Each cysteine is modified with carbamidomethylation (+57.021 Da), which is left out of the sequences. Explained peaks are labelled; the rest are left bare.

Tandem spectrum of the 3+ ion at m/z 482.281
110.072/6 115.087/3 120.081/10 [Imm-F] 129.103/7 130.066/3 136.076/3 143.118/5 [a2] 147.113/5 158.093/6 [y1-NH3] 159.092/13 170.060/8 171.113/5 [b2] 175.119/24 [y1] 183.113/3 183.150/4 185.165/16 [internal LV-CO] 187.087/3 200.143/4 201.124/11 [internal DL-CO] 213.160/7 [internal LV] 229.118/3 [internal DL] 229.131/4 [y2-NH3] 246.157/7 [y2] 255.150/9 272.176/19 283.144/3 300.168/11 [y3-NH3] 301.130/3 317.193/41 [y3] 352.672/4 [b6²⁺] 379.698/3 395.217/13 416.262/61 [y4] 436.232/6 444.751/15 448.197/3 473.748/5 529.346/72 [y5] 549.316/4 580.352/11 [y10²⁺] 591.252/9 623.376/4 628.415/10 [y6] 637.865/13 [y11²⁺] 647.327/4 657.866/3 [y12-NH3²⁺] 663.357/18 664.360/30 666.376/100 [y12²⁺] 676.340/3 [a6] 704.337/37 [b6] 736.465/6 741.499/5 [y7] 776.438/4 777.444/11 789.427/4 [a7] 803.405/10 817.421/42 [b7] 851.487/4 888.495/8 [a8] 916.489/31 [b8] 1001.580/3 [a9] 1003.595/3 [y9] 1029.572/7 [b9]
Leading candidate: IGN[+0.9840]RFDLVLVAAR
Posterior probability: 99%
Mods: deamidation on N3
Explained intensity: 70%
Cleavages seen: 11 of 12
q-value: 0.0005
Source protein: DNA-directed RNA polymerase subunit omega (rpoZ, Q7N9P3)
Residues: 13-25
Organism: Photorhabdus laumondii
Residues the ladder does not order: F5-D6

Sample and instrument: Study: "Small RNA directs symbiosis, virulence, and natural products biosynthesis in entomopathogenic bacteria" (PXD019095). In terms of species, the sample is from Photorhabdus laumondii. Digestion of the proteins employed trypsin. Mass spectrometer used: Q Exactive.